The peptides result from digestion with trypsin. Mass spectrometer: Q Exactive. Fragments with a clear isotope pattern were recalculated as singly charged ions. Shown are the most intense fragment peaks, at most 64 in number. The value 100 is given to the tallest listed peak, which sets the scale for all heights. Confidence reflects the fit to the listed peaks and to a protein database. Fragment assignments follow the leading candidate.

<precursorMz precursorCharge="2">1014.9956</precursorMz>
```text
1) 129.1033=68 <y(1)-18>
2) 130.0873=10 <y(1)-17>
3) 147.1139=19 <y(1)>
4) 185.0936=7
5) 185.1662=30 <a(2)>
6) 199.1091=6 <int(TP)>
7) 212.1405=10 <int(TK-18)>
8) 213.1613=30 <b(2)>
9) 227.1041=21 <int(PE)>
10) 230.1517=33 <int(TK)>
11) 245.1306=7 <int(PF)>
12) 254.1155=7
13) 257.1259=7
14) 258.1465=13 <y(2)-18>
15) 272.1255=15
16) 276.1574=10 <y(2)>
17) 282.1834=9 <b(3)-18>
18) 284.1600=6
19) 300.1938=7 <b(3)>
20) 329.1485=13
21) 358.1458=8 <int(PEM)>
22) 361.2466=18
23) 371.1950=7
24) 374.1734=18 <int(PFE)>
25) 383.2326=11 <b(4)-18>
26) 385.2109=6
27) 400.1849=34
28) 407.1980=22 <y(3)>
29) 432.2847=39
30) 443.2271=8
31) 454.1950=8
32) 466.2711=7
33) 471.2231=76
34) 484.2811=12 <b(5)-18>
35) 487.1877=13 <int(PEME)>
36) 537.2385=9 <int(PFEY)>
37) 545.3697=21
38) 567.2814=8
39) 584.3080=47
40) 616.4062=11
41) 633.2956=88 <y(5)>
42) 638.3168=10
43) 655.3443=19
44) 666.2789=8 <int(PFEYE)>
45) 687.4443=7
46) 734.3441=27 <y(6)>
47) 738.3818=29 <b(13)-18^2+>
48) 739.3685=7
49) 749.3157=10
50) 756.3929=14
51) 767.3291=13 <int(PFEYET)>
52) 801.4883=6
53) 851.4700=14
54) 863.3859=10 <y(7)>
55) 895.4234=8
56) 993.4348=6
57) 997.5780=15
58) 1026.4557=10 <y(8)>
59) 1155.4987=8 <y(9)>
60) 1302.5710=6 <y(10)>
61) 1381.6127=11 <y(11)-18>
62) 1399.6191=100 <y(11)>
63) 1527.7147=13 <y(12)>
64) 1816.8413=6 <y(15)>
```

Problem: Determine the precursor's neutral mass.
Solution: It is 2027.977 Da, since (m/z − 1.00728) × 2 gives that value.

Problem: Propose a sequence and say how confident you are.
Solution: VLSTTKPFEYETPEMEK
Match probability: 99%
Alternatives: -

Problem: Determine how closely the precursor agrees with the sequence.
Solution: From the calculated m/z, 1014.9954, an error of +0.2 ppm follows.